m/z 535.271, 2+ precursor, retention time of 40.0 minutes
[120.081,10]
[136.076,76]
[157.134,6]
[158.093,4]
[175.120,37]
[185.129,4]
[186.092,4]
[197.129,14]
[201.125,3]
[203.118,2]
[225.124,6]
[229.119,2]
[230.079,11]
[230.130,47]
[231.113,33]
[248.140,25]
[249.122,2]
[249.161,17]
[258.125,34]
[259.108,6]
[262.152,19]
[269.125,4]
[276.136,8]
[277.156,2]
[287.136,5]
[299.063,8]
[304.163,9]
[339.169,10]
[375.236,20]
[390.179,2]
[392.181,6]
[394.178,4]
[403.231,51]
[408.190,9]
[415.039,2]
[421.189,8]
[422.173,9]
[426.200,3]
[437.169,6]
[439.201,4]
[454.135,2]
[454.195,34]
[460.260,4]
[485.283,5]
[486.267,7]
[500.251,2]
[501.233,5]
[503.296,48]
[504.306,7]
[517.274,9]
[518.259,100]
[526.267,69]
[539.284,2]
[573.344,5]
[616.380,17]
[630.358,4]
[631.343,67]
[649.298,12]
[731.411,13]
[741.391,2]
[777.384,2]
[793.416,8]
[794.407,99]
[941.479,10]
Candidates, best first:
1. QFYIN[Deamidated]VER (99%)
PTMs: deamidation on N5
Monoisotopic mass: 1068.5240 Da
Matched intensity: 64%
Backbone bonds with an ion: 7 of 7
Measured neutral mass: 1068.527 Da
Order not fixed by the main ion series: none
Ions assigned: 120.081 (immonium F), 136.076 (immonium Y), 158.093 (y1-NH3), 175.120 (y1), 201.125 (IN[Deamidated]-CO internal), 229.119 (IN[Deamidated] internal), 248.140 (a2), 249.161 (YI-CO internal), 258.125 (b2-H2O), 259.108 (b2-NH3), 276.136 (b2), 277.156 (YI internal), 287.136 (y2-NH3), 304.163 (y2), 392.181 (YIN[Deamidated] internal), 403.231 (y3), 421.189 (b3-H2O), 422.173 (b3-NH3), 439.201 (b3), 500.251 (y4-H2O), 501.233 (y4-NH3), 518.259 (y4), 526.267 (precursor-H2O 2+), 631.343 (y5), 649.298 (b5-H2O), 777.384 (y6-NH3), 794.407 (y6), 941.479 (y7)

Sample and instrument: Derived from Homo sapiens. Digestion protease: trypsin. Fragmentation was carried out by HCD.